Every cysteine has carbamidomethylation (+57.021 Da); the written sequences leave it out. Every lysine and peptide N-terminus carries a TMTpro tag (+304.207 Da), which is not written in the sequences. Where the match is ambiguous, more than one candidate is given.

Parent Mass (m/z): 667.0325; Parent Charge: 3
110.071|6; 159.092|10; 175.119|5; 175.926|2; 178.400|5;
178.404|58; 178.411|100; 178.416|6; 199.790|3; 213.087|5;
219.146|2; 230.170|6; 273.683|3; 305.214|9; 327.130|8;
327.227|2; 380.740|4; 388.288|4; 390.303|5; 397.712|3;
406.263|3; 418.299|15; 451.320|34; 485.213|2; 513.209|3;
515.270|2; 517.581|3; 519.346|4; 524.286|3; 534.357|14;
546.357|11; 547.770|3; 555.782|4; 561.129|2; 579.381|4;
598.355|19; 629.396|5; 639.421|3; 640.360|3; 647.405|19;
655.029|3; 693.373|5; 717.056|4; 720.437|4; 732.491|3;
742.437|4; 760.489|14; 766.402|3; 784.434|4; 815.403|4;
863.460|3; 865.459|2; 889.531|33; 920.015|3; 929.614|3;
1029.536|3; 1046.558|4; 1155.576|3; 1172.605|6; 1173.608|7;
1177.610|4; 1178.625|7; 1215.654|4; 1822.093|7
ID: IQTLEPDNWM[Oxidation]K - high
Modified residues: oxidation on M10; Formula: C77[13C]14H145N17[15N]4O26S; Share of listed intensity explained: 41%; Cleavages seen: 8 of 10; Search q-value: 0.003; Taxon: Homo sapiens; Order not shown by the fragments: P6-N8
Ion assignments:
| m/z | ion |
|---|---|
| 451.320 | y1 |
| 598.355 | y2 |
| 784.434 | y3 |
| 555.782 | y6(2+) |
| 418.299 | b1 |
| 546.357 | b2 |
| 647.405 | b3 |
| 760.489 | b4 |
| 889.531 | b5 |
| 1215.654 | b8 |
| 534.357 | y2-CH4SO |
| 720.437 | y3-CH4SO |
| 1046.558 | y6-CH4SO |
| 629.396 | b3-H2O |
| 390.303 | a1 |
| 732.491 | a4 |
| 327.130 | int(PDN) |
| 513.209 | int(PDNW) |
| 159.092 | immonium W |
| 305.214 | cleaved tag |

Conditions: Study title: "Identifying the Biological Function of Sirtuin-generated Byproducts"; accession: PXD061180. Organism: Homo sapiens. The sample: strain: HCT116; material: cell lysate; extract: soluble fraction after 48-58 °C heat gradient; multiplexed treatments: water control, O-acetyl-ADP-ribose, ADP-ribose, nicotinamide, NAD, AMP (1 mM each). Protease: trypsin. Mass spectrometer Orbitrap Fusion Lumos, fragmentation HCD.